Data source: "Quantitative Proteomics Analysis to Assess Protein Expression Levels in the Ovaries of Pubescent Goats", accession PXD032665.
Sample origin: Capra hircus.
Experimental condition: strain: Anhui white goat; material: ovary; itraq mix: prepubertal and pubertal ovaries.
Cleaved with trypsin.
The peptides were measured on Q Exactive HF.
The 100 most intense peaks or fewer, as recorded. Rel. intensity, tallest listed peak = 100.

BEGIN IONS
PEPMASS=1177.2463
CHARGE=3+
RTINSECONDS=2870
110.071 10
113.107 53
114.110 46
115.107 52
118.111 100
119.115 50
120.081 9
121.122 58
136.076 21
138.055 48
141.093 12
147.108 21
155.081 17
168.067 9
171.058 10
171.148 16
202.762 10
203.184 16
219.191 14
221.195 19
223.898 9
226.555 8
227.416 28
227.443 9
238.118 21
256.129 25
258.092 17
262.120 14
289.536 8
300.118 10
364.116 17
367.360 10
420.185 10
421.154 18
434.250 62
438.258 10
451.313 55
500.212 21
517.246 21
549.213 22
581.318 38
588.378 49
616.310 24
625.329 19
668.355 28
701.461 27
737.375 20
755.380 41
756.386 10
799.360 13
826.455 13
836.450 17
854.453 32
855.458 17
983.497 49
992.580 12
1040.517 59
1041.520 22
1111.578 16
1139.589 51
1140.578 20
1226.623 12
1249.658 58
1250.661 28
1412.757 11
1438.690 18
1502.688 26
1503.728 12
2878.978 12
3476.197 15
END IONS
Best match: [iTRAQ8plex]-EFSSVEGVSM[Oxidation]EPGTFNVYPC[Carbamidomethyl]YQLHK[iTRAQ8plex]
Certainty: 99%
Monoisotopic mass: 3528.7155 Da | Explained intensity: 77% | Backbone bonds with an ion: 16 of 24 | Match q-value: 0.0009 | Order not shown by the fragments: M10-E11, P12-V17, P19-C20, Y21-Q22
Matched peaks: 110.07 (imm. H), 113.11 (reporter ion), 114.11 (reporter ion), 115.11 (reporter ion), 118.11 (reporter ion), 119.12 (reporter ion), 121.12 (reporter ion), 136.08 (imm. Y), 155.08 (int(PG)), 238.12 (int(PGT-H2O)), 256.13 (int(PGT)), 258.09 (int(PC[Carbamidomethyl])), 262.12 (int(FN)), 364.12 (int(SM[Oxidation]E)), 420.19 (int(GTFN)), 421.15 (int(YPC[Carbamidomethyl])), 434.25 (b1), 451.31 (y1), 549.21 (int(PC[Carbamidomethyl]YQ)), 581.32 (b2), 588.38 (y2), 616.31 (int(PGTFNV)), 625.33 (y7++), 668.36 (b3), 701.46 (y3), 737.38 (b4-H2O), 755.38 (b4), 756.39 (b4 M+1), 826.46 (a5), 836.45 (b5-H2O), 854.45 (b5), 855.46 (b5 M+1), 983.50 (b6), 992.58 (y5), 1040.52 (b7), 1041.52 (b7 M+1), 1139.59 (b8), 1226.62 (b9), 1249.66 (y7), 1250.66 (y7 M+1), 1412.76 (y8), 1438.69 (b11-CH4SO), 1502.69 (b11)